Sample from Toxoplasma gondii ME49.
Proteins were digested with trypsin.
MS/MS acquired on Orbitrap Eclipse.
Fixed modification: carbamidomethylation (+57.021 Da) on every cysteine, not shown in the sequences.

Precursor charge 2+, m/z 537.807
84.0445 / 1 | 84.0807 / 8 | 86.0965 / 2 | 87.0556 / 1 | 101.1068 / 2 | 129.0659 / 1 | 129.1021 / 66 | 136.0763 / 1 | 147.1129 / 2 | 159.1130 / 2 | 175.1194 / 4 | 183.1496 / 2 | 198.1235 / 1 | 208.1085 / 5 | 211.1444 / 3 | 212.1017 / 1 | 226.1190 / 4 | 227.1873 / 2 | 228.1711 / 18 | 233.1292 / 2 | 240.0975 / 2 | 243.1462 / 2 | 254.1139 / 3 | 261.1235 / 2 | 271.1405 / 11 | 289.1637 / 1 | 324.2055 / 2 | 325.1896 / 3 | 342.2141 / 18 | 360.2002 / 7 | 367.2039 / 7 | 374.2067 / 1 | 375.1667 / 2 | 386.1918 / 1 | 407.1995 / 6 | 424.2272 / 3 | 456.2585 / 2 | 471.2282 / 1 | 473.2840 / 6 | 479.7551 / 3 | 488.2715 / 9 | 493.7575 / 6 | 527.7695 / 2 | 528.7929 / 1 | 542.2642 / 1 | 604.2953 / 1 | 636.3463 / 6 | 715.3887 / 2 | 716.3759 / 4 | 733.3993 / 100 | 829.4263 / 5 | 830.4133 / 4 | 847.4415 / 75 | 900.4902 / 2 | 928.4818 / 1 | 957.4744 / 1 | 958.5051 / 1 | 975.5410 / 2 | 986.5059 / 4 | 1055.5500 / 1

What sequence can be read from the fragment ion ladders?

Precursor (2+) at m/z 537.807: neutral mass 1073.599 Da.

y series, C-terminal end first, starting from the mass of water plus a proton (19.018):
y1 175.1194: +156.1016 = R
y2 289.1637: +114.0443 = N
y3 360.2002: +71.0365 = A
y4 473.2840: +113.0838 = L/I
y5 636.3463: +163.0623 = Y
y6 733.3993: +97.0530 = P
y7 847.4415: +114.0422 = N
y8 975.5410: +128.0995 = K
Last y -> MH+ (whole peptide): 99.07 = V

The b ladder begins at 1.007 (a proton) and is read from the N-terminus:
b2 228.1711: +227.1638 = a gap, perhaps K + V
b3 342.2141: +114.0430 = N
b(n) 900.4902: +558.2761 = a stretch that the mass alone does not identify
From the last b ion to the whole peptide (MH+ - H2O): 156.11 = R

We match the spectrum to VKNPYLANR, calculated mass 1073.598 Da. Telling L from I takes more than these masses.

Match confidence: 99%
Ion assignments: 84.0807 = K-NH3 immonium; 86.0965 = L/I immonium; 87.0556 = N immonium; 101.1068 = K immonium; 136.0763 = Y immonium; 175.1194 = y1; 211.1444 = b2-NH3; 212.1017 = int NP; 228.1711 = b2; 233.1292 = int PY-CO; 243.1462 = int KN; 261.1235 = int PY; 289.1637 = y2; 324.2055 = b3-H2O; 325.1896 = b3-NH3; 342.2141 = b3; 360.2002 = y3; 367.2039 = y6^2; 374.2067 = int PYL; 375.1667 = int NPY; 424.2272 = y7^2; 456.2585 = y4-NH3; 473.2840 = y4; 479.7551 = y8-NH3^2; 488.2715 = y8^2; 636.3463 = y5; 716.3759 = y6-NH3; 733.3993 = y6; 830.4133 = y7-NH3; 847.4415 = y7; 900.4902 = b8; 958.5051 = y8-NH3; 975.5410 = y8